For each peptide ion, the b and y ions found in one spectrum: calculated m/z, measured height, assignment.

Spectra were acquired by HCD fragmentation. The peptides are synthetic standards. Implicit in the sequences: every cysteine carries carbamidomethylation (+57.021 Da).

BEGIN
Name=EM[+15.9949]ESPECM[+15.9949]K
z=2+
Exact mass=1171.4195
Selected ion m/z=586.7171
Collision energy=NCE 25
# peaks
147.113 : 62 (y1)
277.085 : 105 (b2)
294.148 : 73 (y2)
340.641 : 66 (y5²⁺)
384.157 : 15 (y6²⁺)
406.128 : 42 (b3)
448.678 : 17 (y7²⁺)
454.179 : 143 (y3)
493.160 : 22 (b4)
522.196 : 22 (y8²⁺)
583.221 : 52 (y4)
680.274 : 999 (y5)
767.306 : 324 (y6)
896.349 : 345 (y7)
END

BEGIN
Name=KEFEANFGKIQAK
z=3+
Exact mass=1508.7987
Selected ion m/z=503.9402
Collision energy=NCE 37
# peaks
147.113 : 445 (y1)
218.150 : 565 (y2)
230.150 : 19 (y4²⁺)
258.145 : 159 (b2)
294.197 : 62 (y5²⁺)
322.708 : 95 (y6²⁺)
346.208 : 446 (y3)
396.242 : 146 (y7²⁺)
405.213 : 167 (b3)
453.264 : 72 (y8²⁺)
459.293 : 819 (y4)
488.782 : 165 (y9²⁺)
534.256 : 250 (b4)
553.304 : 81 (y10²⁺)
582.806 : 29 (b10²⁺)
587.388 : 237 (y5)
605.293 : 261 (b5)
626.838 : 109 (y11²⁺)
644.409 : 999 (y6)
682.354 : 52 (b12²⁺)
691.359 : 55 (y12²⁺)
719.336 : 204 (b6)
791.477 : 425 (y7)
866.404 : 39 (b7)
905.520 : 175 (y8)
923.426 : 89 (b8)
976.557 : 237 (y9)
1051.521 : 35 (b9)
1105.600 : 97 (y10)
1164.605 : 26 (b10)
END

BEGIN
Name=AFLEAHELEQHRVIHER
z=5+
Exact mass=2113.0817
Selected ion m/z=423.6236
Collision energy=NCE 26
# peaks
175.119 : 119 (y1)
219.113 : 134 (b2)
441.220 : 42 (y3)
473.770 : 62 (y7²⁺)
528.278 : 704 (y12³⁺)
537.799 : 194 (y8²⁺)
551.957 : 950 (y13³⁺)
594.971 : 999 (y14³⁺)
602.321 : 188 (y9²⁺)
632.666 : 340 (y15³⁺)
653.373 : 68 (y5)
658.863 : 274 (y10²⁺)
723.384 : 482 (y11²⁺)
791.914 : 52 (y12²⁺)
END

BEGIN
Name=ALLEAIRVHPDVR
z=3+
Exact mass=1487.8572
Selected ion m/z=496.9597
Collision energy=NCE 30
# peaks
175.119 : 119 (y1)
185.128 : 261 (b2)
243.637 : 38 (y4²⁺)
274.187 : 751 (y2)
298.213 : 39 (b3)
389.214 : 14 (y3)
427.255 : 12 (b4)
439.751 : 21 (y7²⁺)
486.267 : 103 (y4)
502.306 : 11 (b9²⁺)
531.812 : 262 (y9²⁺)
596.333 : 604 (y10²⁺)
608.346 : 30 (b11²⁺)
623.326 : 21 (y5)
652.875 : 999 (y11²⁺)
709.417 : 92 (y12²⁺)
767.477 : 11 (b7)
866.546 : 21 (b8)
1003.605 : 16 (b9)
END

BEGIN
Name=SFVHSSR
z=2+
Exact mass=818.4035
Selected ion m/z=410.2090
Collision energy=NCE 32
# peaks
175.119 : 270 (y1)
235.108 : 469 (b2)
243.625 : 708 (y4²⁺)
262.151 : 84 (y2)
293.159 : 247 (y5²⁺)
349.183 : 610 (y3)
366.693 : 48 (y6²⁺)
486.242 : 999 (y4)
585.310 : 642 (y5)
END

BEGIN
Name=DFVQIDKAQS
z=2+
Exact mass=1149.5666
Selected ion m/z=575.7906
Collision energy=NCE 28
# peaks
106.050 : 49 (y1)
234.108 : 57 (y2)
263.103 : 999 (b2)
305.146 : 20 (y3)
362.171 : 323 (b3)
395.209 : 60 (y7²⁺)
423.721 : 29 (b7²⁺)
433.241 : 61 (y4)
444.743 : 141 (y8²⁺)
459.240 : 41 (b8²⁺)
490.230 : 131 (b4)
518.277 : 4 (y9²⁺)
523.269 : 27 (b9²⁺)
548.267 : 299 (y5)
603.314 : 61 (b5)
661.352 : 435 (y6)
718.341 : 20 (b6)
789.410 : 343 (y7)
846.436 : 24 (b7)
888.479 : 132 (y8)
917.473 : 112 (b8)
1045.531 : 28 (b9)
END

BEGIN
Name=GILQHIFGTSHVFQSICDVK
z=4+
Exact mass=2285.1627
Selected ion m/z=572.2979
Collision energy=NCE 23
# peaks
147.113 : 12 (y1)
171.113 : 99 (b2)
246.181 : 38 (y2)
284.197 : 17 (b3)
317.665 : 3 (y5²⁺)
405.237 : 4 (b7²⁺)
521.239 : 49 (y4)
522.612 : 4 (b14³⁺)
548.279 : 8 (y9²⁺)
549.314 : 13 (b5)
551.623 : 2 (b15³⁺)
579.959 : 3 (y15³⁺)
596.317 : 4 (b11²⁺)
616.808 : 26 (y10²⁺)
625.645 : 87 (y16³⁺)
634.323 : 22 (y5)
645.851 : 7 (b12²⁺)
668.332 : 76 (y17³⁺)
706.026 : 999 (y18³⁺)
710.848 : 8 (y12²⁺)
719.385 : 13 (b13²⁺)
721.355 : 30 (y6)
739.359 : 75 (y13²⁺)
783.415 : 17 (b14²⁺)
812.893 : 65 (y14²⁺)
826.931 : 25 (b15²⁺)
849.413 : 13 (y7)
869.435 : 38 (y15²⁺)
937.965 : 46 (y16²⁺)
996.482 : 27 (y8)
1095.550 : 5 (y9)
END

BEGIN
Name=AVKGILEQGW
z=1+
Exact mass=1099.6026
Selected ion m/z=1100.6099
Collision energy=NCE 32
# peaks
171.113 : 102 (b2)
205.097 : 161 (y1)
262.119 : 135 (y2)
299.208 : 445 (b3)
356.229 : 932 (b4)
390.177 : 215 (y3)
469.313 : 999 (b5)
519.220 : 74 (y4)
582.397 : 557 (b6)
632.304 : 215 (y5)
711.440 : 540 (b7)
802.409 : 88 (y7)
839.499 : 451 (b8)
896.520 : 297 (b9)
930.504 : 728 (y8)
END

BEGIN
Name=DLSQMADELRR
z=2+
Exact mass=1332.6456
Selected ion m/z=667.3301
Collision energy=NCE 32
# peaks
175.119 : 362 (y1)
229.118 : 217 (b2)
316.150 : 45 (b3)
331.220 : 11 (y2)
344.690 : 9 (y5²⁺)
380.209 : 10 (y6²⁺)
444.209 : 59 (b4)
444.304 : 79 (y3)
445.729 : 53 (y7²⁺)
509.759 : 69 (y8²⁺)
553.275 : 196 (y9²⁺)
573.347 : 285 (y4)
575.249 : 62 (b5)
609.817 : 999 (y10²⁺)
646.286 : 40 (b6)
688.374 : 38 (y5)
759.411 : 51 (y6)
761.313 : 47 (b7)
890.451 : 26 (y7)
1018.510 : 9 (y8)
1105.542 : 13 (y9)
1159.541 : 85 (b10)
END

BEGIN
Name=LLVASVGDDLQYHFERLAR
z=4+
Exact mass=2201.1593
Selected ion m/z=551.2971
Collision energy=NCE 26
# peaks
175.119 : 9 (y1)
227.175 : 487 (b2)
326.244 : 96 (b3)
396.230 : 13 (y6²⁺)
397.281 : 28 (b4)
444.911 : 8 (y10³⁺)
464.759 : 13 (y7²⁺)
483.253 : 14 (y11³⁺)
521.595 : 10 (y12³⁺)
540.602 : 150 (y13³⁺)
546.291 : 58 (y8²⁺)
573.625 : 214 (y14³⁺)
602.636 : 260 (y15³⁺)
610.320 : 109 (y9²⁺)
626.315 : 261 (y16³⁺)
644.384 : 11 (y5)
659.338 : 165 (y17³⁺)
666.862 : 95 (y10²⁺)
724.376 : 99 (y11²⁺)
781.889 : 104 (y12²⁺)
810.400 : 999 (y13²⁺)
859.934 : 238 (y14²⁺)
903.450 : 562 (y15²⁺)
938.969 : 210 (y16²⁺)
END

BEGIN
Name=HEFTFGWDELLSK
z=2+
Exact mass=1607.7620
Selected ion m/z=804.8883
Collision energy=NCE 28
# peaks
147.113 : 105 (y1)
234.145 : 373 (y2)
267.109 : 999 (b2)
347.229 : 185 (y3)
360.161 : 22 (b6²⁺)
414.177 : 207 (b3)
453.201 : 35 (b7²⁺)
460.313 : 93 (y4)
515.225 : 120 (b4)
575.235 : 81 (b9²⁺)
589.356 : 156 (y5)
631.777 : 34 (b10²⁺)
662.293 : 110 (b5)
704.383 : 89 (y6)
719.315 : 54 (b6)
731.836 : 19 (b12²⁺)
736.359 : 17 (y12²⁺)
890.462 : 67 (y7)
905.394 : 71 (b7)
947.483 : 229 (y8)
1020.421 : 115 (b8)
1094.552 : 224 (y9)
1149.464 : 183 (b9)
1195.599 : 295 (y10)
1262.548 : 192 (b10)
1342.668 : 745 (y11)
1375.632 : 165 (b11)
1462.664 : 34 (b12)
1471.710 : 210 (y12)
END